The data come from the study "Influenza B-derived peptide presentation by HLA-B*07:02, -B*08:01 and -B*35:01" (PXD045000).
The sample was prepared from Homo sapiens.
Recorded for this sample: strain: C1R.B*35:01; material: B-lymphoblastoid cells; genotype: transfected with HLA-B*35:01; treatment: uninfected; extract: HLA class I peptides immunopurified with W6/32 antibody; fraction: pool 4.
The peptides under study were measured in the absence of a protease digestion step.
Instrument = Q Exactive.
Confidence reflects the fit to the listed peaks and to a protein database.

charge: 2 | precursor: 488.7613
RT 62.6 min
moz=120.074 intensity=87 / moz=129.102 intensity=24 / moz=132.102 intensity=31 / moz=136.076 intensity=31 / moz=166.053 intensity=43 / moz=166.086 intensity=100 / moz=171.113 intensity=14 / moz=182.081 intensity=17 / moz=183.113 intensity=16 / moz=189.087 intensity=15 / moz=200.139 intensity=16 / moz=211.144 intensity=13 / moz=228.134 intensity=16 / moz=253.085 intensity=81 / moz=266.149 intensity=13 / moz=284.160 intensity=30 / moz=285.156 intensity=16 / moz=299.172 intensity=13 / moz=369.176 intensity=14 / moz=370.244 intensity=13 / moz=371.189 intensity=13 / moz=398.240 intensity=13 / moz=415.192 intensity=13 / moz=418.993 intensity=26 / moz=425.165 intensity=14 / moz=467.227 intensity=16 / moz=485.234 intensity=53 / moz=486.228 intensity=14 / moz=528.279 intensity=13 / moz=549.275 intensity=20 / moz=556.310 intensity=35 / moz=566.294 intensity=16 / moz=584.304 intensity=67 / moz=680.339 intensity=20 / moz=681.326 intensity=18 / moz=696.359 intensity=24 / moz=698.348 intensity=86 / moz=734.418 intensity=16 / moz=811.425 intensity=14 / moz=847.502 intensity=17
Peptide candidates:
- SPVSGGVNLF (confidence 0.99)
Share of listed intensity explained: 46%
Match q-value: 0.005
Species: Homo sapiens
Neutral mass: 975.508 Da
Stretches of unproven order: S1-V3
Assignments:
moz=120.074 intensity=87 label=n/a / moz=129.102 intensity=24 label=n/a / moz=132.102 intensity=31 label=n/a / moz=136.076 intensity=31 label=n/a / moz=166.053 intensity=43 label=n/a / moz=166.086 intensity=100 label=y1+ / moz=171.113 intensity=14 label=n/a / moz=182.081 intensity=17 label=n/a / moz=183.113 intensity=16 label=n/a / moz=189.087 intensity=15 label=n/a / moz=200.139 intensity=16 label=int. NL-CO / moz=211.144 intensity=13 label=n/a / moz=228.134 intensity=16 label=int. NL / moz=253.085 intensity=81 label=n/a / moz=266.149 intensity=13 label=b3-H2O+ / moz=284.160 intensity=30 label=b3+ / moz=285.156 intensity=16 label=n/a / moz=299.172 intensity=13 label=n/a / moz=369.176 intensity=14 label=n/a / moz=370.244 intensity=13 label=n/a / moz=371.189 intensity=13 label=b4+ / moz=398.240 intensity=13 label=n/a / moz=415.192 intensity=13 label=n/a / moz=418.993 intensity=26 label=n/a / moz=425.165 intensity=14 label=n/a / moz=467.227 intensity=16 label=b6-H2O+ / moz=485.234 intensity=53 label=b6+ / moz=486.228 intensity=14 label=n/a / moz=528.279 intensity=13 label=n/a / moz=549.275 intensity=20 label=n/a / moz=556.310 intensity=35 label=a7+ / moz=566.294 intensity=16 label=b7-H2O+ / moz=584.304 intensity=67 label=b7+ / moz=680.339 intensity=20 label=b8-H2O+ / moz=681.326 intensity=18 label=b8-NH3+ / moz=696.359 intensity=24 label=n/a / moz=698.348 intensity=86 label=b8+ / moz=734.418 intensity=16 label=n/a / moz=811.425 intensity=14 label=b9+ / moz=847.502 intensity=17 label=n/a